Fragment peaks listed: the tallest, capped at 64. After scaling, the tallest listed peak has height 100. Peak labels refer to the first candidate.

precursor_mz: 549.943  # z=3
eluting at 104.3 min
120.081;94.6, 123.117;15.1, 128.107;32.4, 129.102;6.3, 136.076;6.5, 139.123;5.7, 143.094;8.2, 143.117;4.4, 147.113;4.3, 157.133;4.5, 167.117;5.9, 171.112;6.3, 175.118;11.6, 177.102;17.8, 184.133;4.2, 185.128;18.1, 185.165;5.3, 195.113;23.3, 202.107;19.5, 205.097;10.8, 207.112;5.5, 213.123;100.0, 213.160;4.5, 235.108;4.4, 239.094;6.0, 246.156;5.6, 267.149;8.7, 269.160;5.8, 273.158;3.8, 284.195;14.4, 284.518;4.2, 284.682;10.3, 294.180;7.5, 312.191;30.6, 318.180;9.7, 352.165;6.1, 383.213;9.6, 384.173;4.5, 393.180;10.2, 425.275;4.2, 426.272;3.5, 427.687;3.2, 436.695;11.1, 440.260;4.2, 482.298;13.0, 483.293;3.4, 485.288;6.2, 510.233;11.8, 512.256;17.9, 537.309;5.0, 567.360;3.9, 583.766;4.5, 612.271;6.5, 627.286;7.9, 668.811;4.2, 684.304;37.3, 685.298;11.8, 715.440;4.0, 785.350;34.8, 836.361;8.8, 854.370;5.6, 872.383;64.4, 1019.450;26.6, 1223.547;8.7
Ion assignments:
| m/z | ion |
|---|---|
| 175.118 | y1 +R |
| 246.156 | y2 +A |
| 383.213 | y3 +H |
| 512.256 | y4 +E |
| 627.286 | y5 +D |
| 684.304 | y6 +G |
| 785.350 | y7 +T |
| 393.180 | y7++ |
| 872.383 | y8 +S |
| 436.695 | y8++ |
| 1019.450 | y9 +F |
| 510.233 | y9++ |
| 583.766 | y10++ +F |
| 1223.547 | y11 +G |
| 612.271 | y11++ |
| 668.811 | y12++ +L |
| 213.123 | b2 +(ac)-LG |
| 312.191 | b3 +V |
| 425.275 | b4 +L |
| 482.298 | b5 +G |
| 384.173 | y7-H2O++ |
| 854.370 | y8-H2O |
| 427.687 | y8-H2O++ |
| 195.113 | b2-H2O |
| 294.180 | b3-H2O |
| 128.107 | a1 |
| 185.128 | a2 |
| 284.195 | a3 |
| 143.117 | int LG-CO |
| 171.112 | int LG |
| 177.102 | int GF-CO |
| 185.165 | int VL-CO |
| 205.097 | int GF |
| 207.112 | int FS-CO |
| 213.160 | int VL |
| 235.108 | int FS |
| 318.180 | int LGF |
| 352.165 | int GFF |
| 120.081 | F immonium |
Candidate peptides: {"(ac)-LGVLGFFSTGDEHAR": "85%", "anything else": "15%"}
Modified residues: acetylation on the N-terminus; Elemental formula: C74H110N20O23; Bond coverage: 13 of 14; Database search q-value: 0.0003; Protein match: Carboxylic ester hydrolase (Ces2g, E9PV38); Protein positions: 180-194; Taxon: Mus musculus; Measured neutral mass: 1646.807 Da

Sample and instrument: Source species: Mus musculus. Experimental condition: strain: C57BL/6; material: jejunum enterocytes. Digestion: trypsin. Fragment ions were generated by HCD.